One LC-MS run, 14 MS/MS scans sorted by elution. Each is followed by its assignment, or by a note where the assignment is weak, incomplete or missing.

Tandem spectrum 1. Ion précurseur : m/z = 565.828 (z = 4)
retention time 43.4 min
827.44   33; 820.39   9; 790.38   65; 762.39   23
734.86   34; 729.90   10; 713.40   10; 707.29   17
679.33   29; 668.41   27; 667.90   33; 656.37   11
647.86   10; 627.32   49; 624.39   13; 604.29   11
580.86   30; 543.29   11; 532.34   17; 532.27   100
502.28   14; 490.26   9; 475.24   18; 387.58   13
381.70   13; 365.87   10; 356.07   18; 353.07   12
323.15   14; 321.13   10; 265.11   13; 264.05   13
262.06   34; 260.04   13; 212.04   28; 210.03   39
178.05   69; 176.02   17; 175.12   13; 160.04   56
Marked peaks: none
Best hit: no confident match
Measured neutral mass: 2259.283 Da

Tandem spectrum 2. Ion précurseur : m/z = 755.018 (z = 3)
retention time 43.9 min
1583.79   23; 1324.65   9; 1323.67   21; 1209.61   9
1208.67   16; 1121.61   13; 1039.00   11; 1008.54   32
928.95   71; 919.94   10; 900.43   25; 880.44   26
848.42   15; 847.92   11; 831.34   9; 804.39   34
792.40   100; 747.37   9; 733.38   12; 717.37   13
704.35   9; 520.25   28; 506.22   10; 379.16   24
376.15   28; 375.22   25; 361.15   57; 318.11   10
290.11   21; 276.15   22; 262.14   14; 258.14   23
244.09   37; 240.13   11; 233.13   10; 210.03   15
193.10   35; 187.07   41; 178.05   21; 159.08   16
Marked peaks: y2 +EK (276.15) | y3 +V (375.22) | y6 +NEV (717.37) | y7 +Y (880.44) | y8 +K (1008.54) | y9 +I (1121.61) | y10 +S (1208.67) | y11 +D (1323.67) | y13 +PY (1583.79) | y13^2 (792.40) | y15^2 +SE (900.43) | y16^2 +G (928.95) | y18^2 +GY (1039.00) | b2 +AN[+0.9840] (187.07) | b3 +G (244.09) | y2-H2O (258.14) | y14-H2O^2 (847.92) | y14-NH3^2 (848.42) | y16-H2O^2 (919.94) | a2 (159.08) | PYD internal (376.15) | YNEV internal (506.22)
Best hit: AN[+0.9840]GYGSEPYDSIKYNEVVEK
How sure: highly likely
Mods: deamidation on N2
Formula: C100H147N23O37
Measured neutral mass: 2262.032 Da

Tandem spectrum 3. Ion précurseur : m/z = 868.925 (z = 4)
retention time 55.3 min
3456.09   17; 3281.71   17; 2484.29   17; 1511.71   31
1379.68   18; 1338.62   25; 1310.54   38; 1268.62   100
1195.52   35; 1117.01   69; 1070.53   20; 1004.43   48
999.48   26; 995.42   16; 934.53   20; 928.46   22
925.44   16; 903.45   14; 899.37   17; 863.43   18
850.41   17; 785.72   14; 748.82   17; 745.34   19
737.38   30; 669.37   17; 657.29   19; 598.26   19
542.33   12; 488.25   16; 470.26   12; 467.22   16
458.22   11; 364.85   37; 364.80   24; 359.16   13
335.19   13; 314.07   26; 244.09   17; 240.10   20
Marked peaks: y3 +STK (335.19) | y7 (850.41) | y11 (1195.52) | y11^2 (598.26) | y12 +N[+0.9840] (1310.54) | y13^2 +W (748.82) | y16^2 +EGD (899.37) | y18^2 +PI (1004.43) | y20^2 +PK (1117.01) | y25^3 (925.44) | y18-H2O^2 (995.42) | N[+0.9840]GA internal (244.09) | TEQ internal (359.16)
Best hit: ITEQAGVVLTLDPKPIEGDWN[+0.9840]GAGC[+57.0215]HTNYSTK
How sure: highly likely
Mods: deamidation on N21 and carbamidomethylation on C25
Formula: C151H234N40O52S
Measured neutral mass: 3471.671 Da

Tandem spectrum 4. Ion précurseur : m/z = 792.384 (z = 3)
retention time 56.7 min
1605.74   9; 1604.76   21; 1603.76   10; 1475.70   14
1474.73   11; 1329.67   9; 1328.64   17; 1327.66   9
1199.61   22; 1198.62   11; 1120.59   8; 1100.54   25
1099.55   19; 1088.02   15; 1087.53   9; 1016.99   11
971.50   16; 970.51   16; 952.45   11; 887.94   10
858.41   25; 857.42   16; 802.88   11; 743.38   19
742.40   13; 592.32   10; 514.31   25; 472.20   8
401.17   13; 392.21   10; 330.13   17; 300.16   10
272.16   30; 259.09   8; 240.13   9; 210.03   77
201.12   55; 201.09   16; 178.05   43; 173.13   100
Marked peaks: y4 (514.31) | y6 +NN[+0.9840] (743.38) | y7 +D (858.41) | y8 +I (971.50) | y9 +E (1100.54) | y10 +V (1199.61) | y11 +E (1328.64) | y12 +F (1475.70) | y13 +E (1604.76) | y13^2 (802.88) | y15^2 +AV (887.94) | y16^2 +E (952.45) | y17^2 +E (1016.99) | y19^2 +AA (1088.02) | b2 +SL (201.12) | b3 +A (272.16) | a2 (173.13) | AE internal (201.09) | EE internal (259.09) | EAV internal (300.16) | AEE internal (330.13) | AAEE internal (401.17)
Best hit: SLAAEEAVEFEVEIDNN[+0.9840]NRPK
How sure: more likely than not
Also possible: SLAAEEAVEFEVEIDN[+0.9840]NNRPK [less likely]
The fragments leave the site open.
Measured neutral mass: 2374.130 Da

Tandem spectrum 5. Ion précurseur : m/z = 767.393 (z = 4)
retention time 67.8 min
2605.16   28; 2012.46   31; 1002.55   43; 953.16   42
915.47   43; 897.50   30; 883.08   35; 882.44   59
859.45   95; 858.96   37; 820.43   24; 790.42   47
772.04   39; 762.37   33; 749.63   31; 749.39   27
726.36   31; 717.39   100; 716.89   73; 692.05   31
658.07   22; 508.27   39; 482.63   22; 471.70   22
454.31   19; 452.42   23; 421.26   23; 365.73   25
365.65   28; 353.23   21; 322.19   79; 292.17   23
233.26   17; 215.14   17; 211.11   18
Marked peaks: y3 +WFR (508.27) | y12^2 (716.89) | y13^2 +F (790.42) | y14^2 +H (858.96) | y22^3 (882.44) | y24^3 +LV (953.16) | b3 +AHL (322.19) | b4 +V (421.26) | b7 +NDV (749.39) | b24^3 (915.47) | y5-NH3 (762.37) | y12^2 13C (717.39)
Best hit: AHLVNDVEDVEKHFPGTLTAIRDWFR at M+1
How sure: less likely
Also possible: AHLVN[+0.9840]DVEDVEKHFPGTLTAIRDWFR [less likely]
Measured neutral mass: 3065.543 Da (M+1 peak)

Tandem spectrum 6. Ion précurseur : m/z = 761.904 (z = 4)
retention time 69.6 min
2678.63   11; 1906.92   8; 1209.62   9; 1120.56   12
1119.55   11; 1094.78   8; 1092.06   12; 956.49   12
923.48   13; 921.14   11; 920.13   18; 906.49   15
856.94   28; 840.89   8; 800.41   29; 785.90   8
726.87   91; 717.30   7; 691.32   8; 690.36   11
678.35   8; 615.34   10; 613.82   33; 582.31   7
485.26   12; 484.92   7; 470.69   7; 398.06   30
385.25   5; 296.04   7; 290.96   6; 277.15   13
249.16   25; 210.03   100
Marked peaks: y11^2 (613.82) | y12^2 +E (678.35) | y13^2 +P (726.87) | y13^3 (484.92) | y14^2 +F (800.41) | y15^2 +L (856.94) | y16^2 +V (906.49) | b2 +YI (277.15) | b11 (1119.55) | y5-NH3 (615.34) | y11-NH3 (1209.62) | a2 (249.16) | y13^3 13C (485.26) | b11 13C (1120.56)
Best hit: YIVEAASKGAELVLFPEGFIGGYPRGFR at M+1
How sure: highly likely
Mods: none
Formula: C144H215N35O38
Measured neutral mass: 3043.587 Da (M+1 peak)

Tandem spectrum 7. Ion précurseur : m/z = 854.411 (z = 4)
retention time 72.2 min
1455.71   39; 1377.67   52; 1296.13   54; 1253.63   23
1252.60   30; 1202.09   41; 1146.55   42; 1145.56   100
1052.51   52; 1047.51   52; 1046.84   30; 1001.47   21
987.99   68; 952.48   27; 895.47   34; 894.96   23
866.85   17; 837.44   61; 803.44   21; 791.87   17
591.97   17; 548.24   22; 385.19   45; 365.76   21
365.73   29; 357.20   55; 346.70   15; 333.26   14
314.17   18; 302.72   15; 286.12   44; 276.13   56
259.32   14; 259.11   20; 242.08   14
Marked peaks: y6 (803.44) | y14^2 (837.44) | y15^2 +D (894.96) | y16^2 +D (952.48) | y17^2 +A (987.99) | y18^2 +E (1052.51) | y19^2 +W (1145.56) | y20^2 +L (1202.09) | y21^2 +T (1252.60) | y22^2 +S (1296.13) | y23^2 +Y (1377.67) | y25^2 +GV (1455.71) | y27^3 +PM (1046.84) | b2 +FQ (276.13) | b2-NH3 (259.11) | PMG internal (286.12) | PMGV internal (385.19)
Best hit: FQPMGVYSTLWEADDWATRGGIEKINWSR at M+1
How sure: highly likely
Mods: none
Formula: C155H225N41O45S
Measured neutral mass: 3413.615 Da (M+1 peak)

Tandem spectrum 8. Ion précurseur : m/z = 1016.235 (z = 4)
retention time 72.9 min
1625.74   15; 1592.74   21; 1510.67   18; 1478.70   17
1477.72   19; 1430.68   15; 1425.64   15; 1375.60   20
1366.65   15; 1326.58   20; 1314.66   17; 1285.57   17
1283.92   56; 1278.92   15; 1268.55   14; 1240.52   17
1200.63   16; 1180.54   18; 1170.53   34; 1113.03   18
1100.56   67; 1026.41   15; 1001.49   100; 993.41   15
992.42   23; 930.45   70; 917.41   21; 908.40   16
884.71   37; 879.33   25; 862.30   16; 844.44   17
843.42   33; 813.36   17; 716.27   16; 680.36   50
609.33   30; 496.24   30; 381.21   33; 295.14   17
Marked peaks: y3 +YAK (381.21) | y4 +D (496.24) | y5 +I (609.33) | y6 +A (680.36) | y7 +Y (843.42) | y8 +S (930.45) | y9 +A (1001.49) | y10 +V (1100.56) | y12 +DV (1314.66) | y13 +Y (1477.72) | y14 +D (1592.74) | y20^2 (1113.03) | y21^2 +N[+0.9840] (1170.53) | y33^3 (1283.92) | PSQC[+57.0215]EN internal (716.27)
Best hit: VIPSQC[+57.0215]ENYIKNYIN[+0.9840]GGQFDKDYDVVASYAIDYAK
How sure: more likely than not
Measured neutral mass: 4060.911 Da

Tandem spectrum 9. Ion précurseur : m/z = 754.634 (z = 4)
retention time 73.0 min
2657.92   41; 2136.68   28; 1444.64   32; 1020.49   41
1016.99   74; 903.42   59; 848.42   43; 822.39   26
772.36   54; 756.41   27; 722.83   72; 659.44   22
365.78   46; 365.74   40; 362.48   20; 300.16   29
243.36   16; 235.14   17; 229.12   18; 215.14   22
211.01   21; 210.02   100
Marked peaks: y7 (848.42) | y9 +GN[+0.9840] (1020.49) | y13 (1444.64) | y13^2 (722.83) | y14^2 +V (772.36) | y16^2 +YV (903.42) | y19^2 +GGI (1016.99) | b2 +TI (215.14) | b7 (756.41) | LD internal (229.12) | LDA internal (300.16)
Best hit: TILDAIEQVGGIYVVTADHGN[+0.9840]AEDMVKR
How sure: highly likely
Mods: deamidation on N21
Formula: C130H211N35O45S
Measured neutral mass: 3014.507 Da

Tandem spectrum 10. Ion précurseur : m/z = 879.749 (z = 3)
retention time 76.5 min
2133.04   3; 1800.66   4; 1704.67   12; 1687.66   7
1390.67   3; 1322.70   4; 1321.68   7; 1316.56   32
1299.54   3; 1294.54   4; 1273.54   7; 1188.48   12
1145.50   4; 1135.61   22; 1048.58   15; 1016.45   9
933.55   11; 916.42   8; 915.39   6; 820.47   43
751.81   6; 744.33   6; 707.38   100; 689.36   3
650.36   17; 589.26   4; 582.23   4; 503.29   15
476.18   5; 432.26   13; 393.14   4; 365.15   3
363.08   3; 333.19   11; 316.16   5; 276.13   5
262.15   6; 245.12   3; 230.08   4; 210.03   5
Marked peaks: y2 +SR (262.15) | y3 +A (333.19) | y4 +V (432.26) | y5 +A (503.29) | y6 +F (650.36) | y7 +G (707.38) | y8 +L (820.47) | y9 +L (933.55) | y10 +D (1048.58) | y11 +S (1135.61) | y12 +W (1321.68) | b2 +[+43.0058]-EG (230.08) | b3 +Y (393.14) | b6 +TIH (744.33) | b8 +GN (915.39) | b9 +T (1016.45) | b11 +GD (1188.48) | b12 +Q (1316.56) | b13^2 +W (751.81) | b15 +SD (1704.67) | y2-NH3 (245.12) | y3-NH3 (316.16) | b4-H2O (476.18) | b5-H2O (589.26) | b12-NH3 (1299.54) | b15-NH3 (1687.66) | a3 (365.15) | GFA internal (276.13)
Best hit: [+43.0058]-EGYTIHGNTGDQWSDLLGFAVASR
How sure: highly likely
Mods: carbamylation on the N-terminus
Formula: C115H169N33O39
Measured neutral mass: 2636.225 Da

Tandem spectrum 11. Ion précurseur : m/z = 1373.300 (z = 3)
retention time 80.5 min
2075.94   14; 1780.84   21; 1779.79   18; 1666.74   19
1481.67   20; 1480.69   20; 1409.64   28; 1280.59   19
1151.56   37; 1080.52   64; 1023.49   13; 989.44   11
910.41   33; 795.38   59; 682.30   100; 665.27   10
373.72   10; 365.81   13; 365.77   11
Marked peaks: y5 (682.30) | y6 +L (795.38) | y7 +D (910.41) | y8 +I (1023.49) | y9 +G (1080.52) | y10 +A (1151.56) | y11 +E (1280.59) | y12 +E (1409.64) | y13 +A (1480.69) | y15 +DA (1666.74) | y16 +L (1779.79) | b18 (2075.94) | y5-NH3 (665.27)
Best hit: VKFITPEGELEVEC[+57.0215]DDDVYVLDAAEEAGIDLPYSC[+57.0215]R at M+1
How sure: highly likely
Mods: carbamidomethylation on C14 and carbamidomethylation on C35
Formula: C179H274N42O65S2
Measured neutral mass: 4116.878 Da (M+1 peak)

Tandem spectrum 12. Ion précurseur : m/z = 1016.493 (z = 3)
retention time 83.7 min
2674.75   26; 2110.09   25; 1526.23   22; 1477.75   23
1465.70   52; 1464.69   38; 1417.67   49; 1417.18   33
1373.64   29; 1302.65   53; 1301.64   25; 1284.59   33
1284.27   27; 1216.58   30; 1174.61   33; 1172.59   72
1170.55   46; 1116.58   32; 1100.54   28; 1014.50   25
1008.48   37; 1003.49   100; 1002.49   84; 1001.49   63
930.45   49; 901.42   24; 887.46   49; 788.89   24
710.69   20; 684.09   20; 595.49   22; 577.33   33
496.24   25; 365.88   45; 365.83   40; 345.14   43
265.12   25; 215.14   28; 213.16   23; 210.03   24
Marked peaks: y5 (577.33) | y7 +FY (887.46) | y8 +D (1002.49) | y10 +GI (1172.59) | y11 +E (1301.64) | y12 +Y (1464.69) | y15^2 +D[+21.9819]SL (901.42) | y24^2 (1373.64) | y25^2 +S (1417.18) | b2 +TL (215.14) | y11-NH3 (1284.59) | y8 13C (1003.49)
Best hit: TLSSTAQTTIEIDSLYEGIDFYSTITR, carrying a sodium ion in place of a proton (+21.982 Da) at an undetermined site
How sure: about even
Measured neutral mass: 3046.457 Da

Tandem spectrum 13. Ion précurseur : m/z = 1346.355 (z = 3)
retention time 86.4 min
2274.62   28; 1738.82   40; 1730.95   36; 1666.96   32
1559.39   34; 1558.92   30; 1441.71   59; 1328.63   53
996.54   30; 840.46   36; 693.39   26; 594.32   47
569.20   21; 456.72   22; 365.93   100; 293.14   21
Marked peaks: y6 (594.32) | y7 +V (693.39) | y8 +F (840.46) | y10 +GV (996.54) | y13 +GC[+57.0215]D (1328.63) | y14 +L (1441.71)
Best hit: ELGRLPVVQFAAGGVATPADAALMMQLGC[+57.0215]DGVFVGSGVFK at M+1
How sure: about even
Measured neutral mass: 4036.043 Da (M+1 peak)

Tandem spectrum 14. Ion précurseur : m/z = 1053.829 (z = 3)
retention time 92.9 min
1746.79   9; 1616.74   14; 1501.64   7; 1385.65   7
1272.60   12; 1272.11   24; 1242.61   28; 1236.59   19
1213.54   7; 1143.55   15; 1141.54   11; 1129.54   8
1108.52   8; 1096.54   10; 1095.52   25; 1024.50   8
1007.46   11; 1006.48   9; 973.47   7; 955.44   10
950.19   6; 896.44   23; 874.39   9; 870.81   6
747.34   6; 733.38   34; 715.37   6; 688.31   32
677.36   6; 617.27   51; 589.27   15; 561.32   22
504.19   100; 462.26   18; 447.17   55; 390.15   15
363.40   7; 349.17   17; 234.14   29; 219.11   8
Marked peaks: y2 +SK (234.14) | y3 +D (349.17) | y4 +I (462.26) | y5 +V (561.32) | y7 +GD (733.38) | y8 +Y (896.44) | y9 +Q (1024.50) | y10 +A (1095.52) | y11 +F (1242.61) | y21^2 (1143.55) | y22^2 +W (1236.59) | y23^2 +A (1272.11) | y26^2 +GGL (1385.65) | b3 +C[+39.9949]FV (390.15) | b4 +G (447.17) | b5 +G (504.19) | b6 +L (617.27) | b7 +A (688.31) | b8 +W (874.39) | b15 (1616.74) | y7-H2O (715.37) | y9-H2O (1006.48) | y9-NH3 (1007.46) | AF internal (219.11)
Best hit: C[+39.9949]FVGGLAWATDDRALETAFAQYGDVIDSK
How sure: more likely than not
Measured neutral mass: 3158.465 Da

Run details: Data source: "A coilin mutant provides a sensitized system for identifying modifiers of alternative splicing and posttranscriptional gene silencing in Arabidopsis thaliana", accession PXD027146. The biological material was derived from Arabidopsis thaliana. Sample details: strain: Col-0; material: seedlings; time: 2 weeks old. The proteins had been digested by trypsin. Acquired on Q Exactive with HCD.